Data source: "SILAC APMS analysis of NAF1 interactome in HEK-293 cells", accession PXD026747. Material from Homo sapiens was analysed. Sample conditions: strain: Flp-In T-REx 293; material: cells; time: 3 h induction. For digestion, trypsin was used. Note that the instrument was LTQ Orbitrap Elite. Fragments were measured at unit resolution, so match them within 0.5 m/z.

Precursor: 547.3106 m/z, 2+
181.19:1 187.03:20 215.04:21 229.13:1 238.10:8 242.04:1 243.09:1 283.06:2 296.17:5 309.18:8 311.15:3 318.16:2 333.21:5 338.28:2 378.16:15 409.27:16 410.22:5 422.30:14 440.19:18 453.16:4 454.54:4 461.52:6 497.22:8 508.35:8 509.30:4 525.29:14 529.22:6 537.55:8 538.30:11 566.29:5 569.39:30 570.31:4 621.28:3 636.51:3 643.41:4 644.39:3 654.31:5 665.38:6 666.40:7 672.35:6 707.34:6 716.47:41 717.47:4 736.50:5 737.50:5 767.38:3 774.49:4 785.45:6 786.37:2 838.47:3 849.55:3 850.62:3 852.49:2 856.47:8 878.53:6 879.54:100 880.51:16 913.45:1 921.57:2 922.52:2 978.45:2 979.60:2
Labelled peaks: y1 181.19, y2 238.10, y3 309.18, y4 422.30, y5 569.39, y6 716.47, y7 879.54, y7 2+ 440.19, b2 215.04, b3 378.16, b4 525.29, b5 672.35, b6 785.45, b7 856.47, b8 913.45, b5-H2O 654.31, b6-H2O 767.38, b7-H2O 838.47, a2 187.03, y8 2+ or a4 497.22, p-H2O 2+ 538.30, y5 isotope 570.31, y6 isotope 717.47, b6 isotope 786.37, y7 isotope 880.51
Leading candidate: TLYFFIAGR[Label:13C(6)] - 99%
Chemical formula: C48[13C]6H78N12O12; Mass error: +0.3 ppm; Explained intensity: 70%; Backbone bonds with an ion: 7 of 8; Taxon: Homo sapiens; Precursor neutral mass: 1092.607 Da; Order not fixed by the main ion series: T1-L2